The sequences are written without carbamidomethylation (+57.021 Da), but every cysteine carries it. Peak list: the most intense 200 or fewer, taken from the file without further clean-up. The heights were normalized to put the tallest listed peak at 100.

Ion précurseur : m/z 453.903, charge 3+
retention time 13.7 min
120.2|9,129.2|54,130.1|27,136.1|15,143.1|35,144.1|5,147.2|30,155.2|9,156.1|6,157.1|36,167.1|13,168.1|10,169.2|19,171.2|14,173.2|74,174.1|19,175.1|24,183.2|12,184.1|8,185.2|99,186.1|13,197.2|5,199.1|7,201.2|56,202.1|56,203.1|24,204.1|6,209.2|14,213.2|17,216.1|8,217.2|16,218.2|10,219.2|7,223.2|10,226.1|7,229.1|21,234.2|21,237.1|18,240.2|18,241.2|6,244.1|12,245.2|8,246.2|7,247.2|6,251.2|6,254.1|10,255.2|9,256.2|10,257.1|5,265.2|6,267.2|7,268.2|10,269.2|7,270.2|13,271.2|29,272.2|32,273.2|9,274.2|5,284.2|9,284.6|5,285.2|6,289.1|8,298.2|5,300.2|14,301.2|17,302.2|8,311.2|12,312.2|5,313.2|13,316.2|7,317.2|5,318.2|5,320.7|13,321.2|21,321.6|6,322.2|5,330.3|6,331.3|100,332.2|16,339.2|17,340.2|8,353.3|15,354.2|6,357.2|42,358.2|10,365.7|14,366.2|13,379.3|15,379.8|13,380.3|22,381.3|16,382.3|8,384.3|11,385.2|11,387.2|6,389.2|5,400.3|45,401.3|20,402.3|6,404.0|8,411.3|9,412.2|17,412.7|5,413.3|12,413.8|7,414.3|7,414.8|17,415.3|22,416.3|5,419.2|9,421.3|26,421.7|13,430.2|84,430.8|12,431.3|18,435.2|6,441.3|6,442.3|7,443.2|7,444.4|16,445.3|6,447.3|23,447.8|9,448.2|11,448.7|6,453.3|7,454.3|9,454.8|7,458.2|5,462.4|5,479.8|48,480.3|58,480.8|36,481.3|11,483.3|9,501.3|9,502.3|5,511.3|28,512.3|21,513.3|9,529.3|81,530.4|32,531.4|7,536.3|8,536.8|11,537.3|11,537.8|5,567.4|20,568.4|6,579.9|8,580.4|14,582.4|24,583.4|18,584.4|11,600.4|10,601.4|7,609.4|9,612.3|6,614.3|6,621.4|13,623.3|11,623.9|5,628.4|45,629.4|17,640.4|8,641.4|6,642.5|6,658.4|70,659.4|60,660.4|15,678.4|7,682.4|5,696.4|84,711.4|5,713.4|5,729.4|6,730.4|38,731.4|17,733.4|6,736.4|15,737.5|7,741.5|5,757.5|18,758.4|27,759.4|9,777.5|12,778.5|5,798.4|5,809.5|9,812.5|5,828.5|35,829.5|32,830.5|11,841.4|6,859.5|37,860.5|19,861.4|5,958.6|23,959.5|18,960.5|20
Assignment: SNSLVEYHVPSK
Estimated confidence: very strong
Formula: C60H94N16O20 | Explained intensity: 20% | Backbone bonds with an ion: 9 of 11 | Precursor neutral mass: 1358.687 Da
Peaks accounted for: 129.2 = y(1)-H2O; 136.1 = imm(Y); 147.2 = y(1); 202.1 = b(2); 234.2 = y(2); 271.2 = b(3)-H2O; 289.1 = b(3); 313.2 = y(3)-H2O; 331.3 = y(3); 384.3 = b(4)-H2O; 385.2 = b(4)-NH3; 430.2 = y(4) or y(7)²⁺; 479.8 = y(8)²⁺; 483.3 = b(5)-H2O; 501.3 = b(5); 536.3 = y(9)²⁺; 567.4 = y(5); 568.4 = y(5) iso1; 579.9 = y(10)²⁺; 730.4 = y(6); 731.4 = y(6) iso1; 859.5 = y(7); 860.5 = y(7) iso1; 958.6 = y(8)

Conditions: Species sampled: Nitrosopumilus maritimus SCM1. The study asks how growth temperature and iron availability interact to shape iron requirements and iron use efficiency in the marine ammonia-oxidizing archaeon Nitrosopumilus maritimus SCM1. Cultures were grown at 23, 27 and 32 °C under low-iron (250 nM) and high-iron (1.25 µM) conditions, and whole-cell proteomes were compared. Sample conditions: strain: SCM1; material: whole cells; medium: trace metal clean medium with 1 mM ammonia. The peptides result from digestion with trypsin. Analysis was carried out on Orbitrap Fusion. Fragment tolerance: 0.5 m/z.